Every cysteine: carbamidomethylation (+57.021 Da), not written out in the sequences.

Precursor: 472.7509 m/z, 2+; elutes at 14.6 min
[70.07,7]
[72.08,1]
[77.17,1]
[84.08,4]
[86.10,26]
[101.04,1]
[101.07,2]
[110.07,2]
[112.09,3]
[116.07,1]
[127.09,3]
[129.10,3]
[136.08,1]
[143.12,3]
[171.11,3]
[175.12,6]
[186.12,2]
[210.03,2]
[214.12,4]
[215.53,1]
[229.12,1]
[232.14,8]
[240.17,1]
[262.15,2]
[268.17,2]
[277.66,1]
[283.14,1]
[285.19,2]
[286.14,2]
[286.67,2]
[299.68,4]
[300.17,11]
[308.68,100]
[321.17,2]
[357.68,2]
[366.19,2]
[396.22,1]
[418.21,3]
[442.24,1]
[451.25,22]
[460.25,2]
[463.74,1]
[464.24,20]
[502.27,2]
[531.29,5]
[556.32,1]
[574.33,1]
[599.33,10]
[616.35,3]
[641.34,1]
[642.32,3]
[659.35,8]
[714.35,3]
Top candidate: (+43.01)-GLDPTRSR (prob. 0.85)
Modified residues: carbamylation on the N-terminus | Elemental formula: C37H65N15O14 | Calculated mass: 943.4835 Da | Matched intensity: 68% | Bonds covered: 5 of 7 | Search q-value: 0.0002 | Protein match: Putative Iron(III) dicitrate transport protein FecA (NITINOP_1884, A0A0S4KUJ1) | Position in protein: 137-144 | Order taken from the database: P4-R6
Fragment assignments:
| m/z | ion |
|---|---|
| 70.07 | immonium P |
| 86.10 | immonium L/I |
| 101.04 | b1 |
| 112.09 | immonium R-NH3 |
| 175.12 | y1 |
| 186.12 | a2 |
| 214.12 | b2 |
| 229.12 | LD internal |
| 262.15 | y2 |
| 299.68 | y5-H2O++ |
| 300.17 | y5-NH3++ |
| 308.68 | y5++ |
| 357.68 | y6-NH3++ |
| 366.19 | y6++ |
| 442.24 | PTRS internal |
| 463.74 | prec-H2O++ |
| 464.24 | prec-NH3++ |
| 502.27 | y4-NH3 |
| 599.33 | y5-NH3 |
| 616.35 | y5 |
| 714.35 | y6-NH3 |

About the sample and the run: The sample analysed here came from Candidatus Nitrospira inopinata. Proteolytic enzyme: trypsin. Mass spectrometer: Q Exactive HF. Fragmentation method: HCD.